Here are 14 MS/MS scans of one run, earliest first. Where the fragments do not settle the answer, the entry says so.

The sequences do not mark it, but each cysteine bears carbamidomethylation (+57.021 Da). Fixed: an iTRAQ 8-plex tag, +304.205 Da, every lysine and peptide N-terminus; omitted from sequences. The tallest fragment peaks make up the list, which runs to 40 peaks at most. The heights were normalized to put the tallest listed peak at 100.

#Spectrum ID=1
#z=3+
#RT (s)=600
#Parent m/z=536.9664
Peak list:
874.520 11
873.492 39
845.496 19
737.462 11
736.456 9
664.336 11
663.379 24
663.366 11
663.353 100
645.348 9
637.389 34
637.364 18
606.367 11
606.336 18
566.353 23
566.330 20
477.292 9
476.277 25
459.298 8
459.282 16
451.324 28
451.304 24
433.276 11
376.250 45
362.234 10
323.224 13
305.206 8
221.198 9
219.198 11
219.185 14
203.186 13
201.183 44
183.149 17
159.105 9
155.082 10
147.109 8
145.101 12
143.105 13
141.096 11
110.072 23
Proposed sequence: no confident match

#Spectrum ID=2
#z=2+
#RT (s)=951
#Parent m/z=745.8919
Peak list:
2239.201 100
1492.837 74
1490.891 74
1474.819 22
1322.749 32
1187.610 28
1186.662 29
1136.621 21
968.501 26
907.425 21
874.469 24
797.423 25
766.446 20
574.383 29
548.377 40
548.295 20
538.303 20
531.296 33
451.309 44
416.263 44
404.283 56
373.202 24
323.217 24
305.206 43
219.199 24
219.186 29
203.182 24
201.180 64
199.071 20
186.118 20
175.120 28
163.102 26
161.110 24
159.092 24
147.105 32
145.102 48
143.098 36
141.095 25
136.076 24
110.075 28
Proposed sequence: unassigned

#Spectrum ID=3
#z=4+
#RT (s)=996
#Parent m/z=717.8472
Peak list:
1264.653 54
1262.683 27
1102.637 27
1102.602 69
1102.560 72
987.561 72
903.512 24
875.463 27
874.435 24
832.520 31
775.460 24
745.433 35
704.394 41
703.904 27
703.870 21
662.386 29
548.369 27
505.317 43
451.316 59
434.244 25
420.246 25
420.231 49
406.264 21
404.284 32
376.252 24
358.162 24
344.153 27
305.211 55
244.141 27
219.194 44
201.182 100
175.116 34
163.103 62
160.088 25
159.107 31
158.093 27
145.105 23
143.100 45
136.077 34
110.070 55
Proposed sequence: no confident match

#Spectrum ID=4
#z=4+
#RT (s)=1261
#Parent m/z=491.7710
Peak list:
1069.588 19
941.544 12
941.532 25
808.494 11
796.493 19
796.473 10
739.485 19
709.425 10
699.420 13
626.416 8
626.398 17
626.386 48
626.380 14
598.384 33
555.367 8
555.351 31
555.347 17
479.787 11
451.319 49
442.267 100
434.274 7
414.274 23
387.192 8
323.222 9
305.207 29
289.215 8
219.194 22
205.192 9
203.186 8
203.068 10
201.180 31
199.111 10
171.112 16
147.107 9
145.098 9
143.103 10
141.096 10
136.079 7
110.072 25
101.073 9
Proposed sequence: unidentified

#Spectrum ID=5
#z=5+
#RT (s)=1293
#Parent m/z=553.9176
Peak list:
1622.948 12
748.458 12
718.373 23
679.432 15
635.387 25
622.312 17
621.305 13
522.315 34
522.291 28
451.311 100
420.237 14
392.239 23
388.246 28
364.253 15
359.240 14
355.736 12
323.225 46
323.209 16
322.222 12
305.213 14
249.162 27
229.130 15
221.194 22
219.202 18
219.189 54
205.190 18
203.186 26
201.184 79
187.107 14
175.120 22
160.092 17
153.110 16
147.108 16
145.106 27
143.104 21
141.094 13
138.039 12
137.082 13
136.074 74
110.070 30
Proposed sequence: unassigned

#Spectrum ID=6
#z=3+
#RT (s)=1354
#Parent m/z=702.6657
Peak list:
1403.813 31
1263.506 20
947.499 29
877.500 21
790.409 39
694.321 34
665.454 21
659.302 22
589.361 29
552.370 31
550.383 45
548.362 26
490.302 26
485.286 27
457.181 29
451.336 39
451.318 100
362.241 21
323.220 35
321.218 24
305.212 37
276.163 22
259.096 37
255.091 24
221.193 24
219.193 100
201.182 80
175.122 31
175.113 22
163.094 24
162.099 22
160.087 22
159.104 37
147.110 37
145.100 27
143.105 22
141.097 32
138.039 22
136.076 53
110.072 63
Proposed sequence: unknown

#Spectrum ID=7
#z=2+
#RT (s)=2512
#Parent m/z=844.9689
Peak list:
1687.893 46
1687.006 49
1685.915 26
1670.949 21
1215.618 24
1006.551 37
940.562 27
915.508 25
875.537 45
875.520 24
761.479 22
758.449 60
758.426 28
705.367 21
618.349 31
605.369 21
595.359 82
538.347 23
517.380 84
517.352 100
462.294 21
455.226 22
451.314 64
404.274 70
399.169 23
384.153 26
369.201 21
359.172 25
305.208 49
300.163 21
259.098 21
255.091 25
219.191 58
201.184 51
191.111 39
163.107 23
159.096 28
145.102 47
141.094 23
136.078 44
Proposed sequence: none found

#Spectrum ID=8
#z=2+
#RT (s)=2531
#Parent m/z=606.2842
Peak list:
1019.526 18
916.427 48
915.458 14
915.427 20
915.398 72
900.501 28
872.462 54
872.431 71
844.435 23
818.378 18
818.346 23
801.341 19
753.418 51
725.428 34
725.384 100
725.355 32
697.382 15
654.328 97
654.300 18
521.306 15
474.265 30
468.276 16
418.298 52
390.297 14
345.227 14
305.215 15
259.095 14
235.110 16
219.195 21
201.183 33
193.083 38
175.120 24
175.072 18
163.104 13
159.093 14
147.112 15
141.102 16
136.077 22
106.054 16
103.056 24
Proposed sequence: SFDAFFSS (confidence 50%)
What each peak is: 193.083 [y2], 654.328 [b3], 725.384 [b4], 872.431 [b5], 1019.526 [b6], 175.072 [y2-H2O], 521.306 [b2-H2O], 697.382 [a4], 305.215 [tag ion]

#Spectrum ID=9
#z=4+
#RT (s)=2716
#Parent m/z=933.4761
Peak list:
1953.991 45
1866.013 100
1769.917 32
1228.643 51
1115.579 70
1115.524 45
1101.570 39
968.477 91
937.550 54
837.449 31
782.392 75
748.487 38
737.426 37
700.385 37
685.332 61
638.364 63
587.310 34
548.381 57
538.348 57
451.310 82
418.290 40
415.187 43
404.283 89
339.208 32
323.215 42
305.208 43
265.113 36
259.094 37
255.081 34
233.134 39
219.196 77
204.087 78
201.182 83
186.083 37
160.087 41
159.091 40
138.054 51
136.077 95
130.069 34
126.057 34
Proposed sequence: unidentified

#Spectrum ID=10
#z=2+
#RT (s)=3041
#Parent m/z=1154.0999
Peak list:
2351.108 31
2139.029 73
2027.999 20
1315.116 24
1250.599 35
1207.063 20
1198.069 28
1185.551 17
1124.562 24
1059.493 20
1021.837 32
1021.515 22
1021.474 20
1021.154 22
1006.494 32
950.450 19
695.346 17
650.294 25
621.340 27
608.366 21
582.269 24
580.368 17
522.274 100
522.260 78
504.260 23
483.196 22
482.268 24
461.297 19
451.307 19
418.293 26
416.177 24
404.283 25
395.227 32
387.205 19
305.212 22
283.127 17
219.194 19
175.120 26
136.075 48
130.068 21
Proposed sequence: unassigned

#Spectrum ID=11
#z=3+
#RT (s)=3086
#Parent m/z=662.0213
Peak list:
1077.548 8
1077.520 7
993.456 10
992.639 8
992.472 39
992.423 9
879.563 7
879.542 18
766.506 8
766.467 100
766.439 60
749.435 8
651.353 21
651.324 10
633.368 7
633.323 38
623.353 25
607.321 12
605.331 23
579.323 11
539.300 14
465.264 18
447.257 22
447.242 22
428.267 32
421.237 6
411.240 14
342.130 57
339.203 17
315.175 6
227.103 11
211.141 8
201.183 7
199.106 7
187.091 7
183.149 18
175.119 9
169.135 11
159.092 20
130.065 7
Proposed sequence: LQGYIQDSAFEPRR (confidence 55%)
What each peak is: 175.119 [y1], 428.267 [y3], 766.439 [b4], 879.542 [b5], 411.240 [y3-NH3], 539.300 [y4-H2O]

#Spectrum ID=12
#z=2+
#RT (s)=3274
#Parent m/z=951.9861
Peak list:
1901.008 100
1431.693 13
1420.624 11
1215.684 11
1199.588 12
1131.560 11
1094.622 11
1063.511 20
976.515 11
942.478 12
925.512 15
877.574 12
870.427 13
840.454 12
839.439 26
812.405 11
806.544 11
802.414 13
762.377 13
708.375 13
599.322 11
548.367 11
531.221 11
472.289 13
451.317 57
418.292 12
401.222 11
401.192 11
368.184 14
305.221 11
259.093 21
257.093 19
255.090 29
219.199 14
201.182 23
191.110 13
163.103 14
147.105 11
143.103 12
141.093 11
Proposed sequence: DVDRGESIM[+15.9949]EK (confidence 40%); or DPVGDTSSSSNTK (confidence 5%); or SLMEYEEHEK (confidence 5%)
What each peak is (first sequence): 451.317 [y1], 976.515 [b6], 1063.511 [b7]

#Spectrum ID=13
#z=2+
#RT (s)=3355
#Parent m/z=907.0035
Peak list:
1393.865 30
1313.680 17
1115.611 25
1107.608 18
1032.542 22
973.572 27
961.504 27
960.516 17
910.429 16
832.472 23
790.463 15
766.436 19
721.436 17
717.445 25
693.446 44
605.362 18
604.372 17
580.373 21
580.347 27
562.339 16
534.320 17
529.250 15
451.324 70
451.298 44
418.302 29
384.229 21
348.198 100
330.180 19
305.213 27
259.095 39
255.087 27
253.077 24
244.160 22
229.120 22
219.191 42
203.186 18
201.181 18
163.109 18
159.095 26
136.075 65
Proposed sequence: not identified

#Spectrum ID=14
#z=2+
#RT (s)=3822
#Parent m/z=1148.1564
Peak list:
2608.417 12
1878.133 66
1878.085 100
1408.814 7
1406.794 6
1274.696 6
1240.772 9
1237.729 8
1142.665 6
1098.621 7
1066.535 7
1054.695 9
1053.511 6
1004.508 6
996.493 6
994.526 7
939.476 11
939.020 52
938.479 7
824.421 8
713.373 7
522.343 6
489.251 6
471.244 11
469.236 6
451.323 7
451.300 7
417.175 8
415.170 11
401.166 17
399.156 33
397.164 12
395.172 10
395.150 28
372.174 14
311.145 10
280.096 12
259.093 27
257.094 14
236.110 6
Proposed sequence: unidentified

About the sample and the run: Sample from Arachis hypogaea. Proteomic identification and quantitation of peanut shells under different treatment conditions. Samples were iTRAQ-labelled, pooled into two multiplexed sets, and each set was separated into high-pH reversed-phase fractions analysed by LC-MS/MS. Experimental condition: run type: fraction series; material: shell; extract: high-pH reversed-phase peptide fraction; itraq channels: mixed treatment conditions. The enzyme used for digestion was trypsin. The data come from TripleTOF 5600.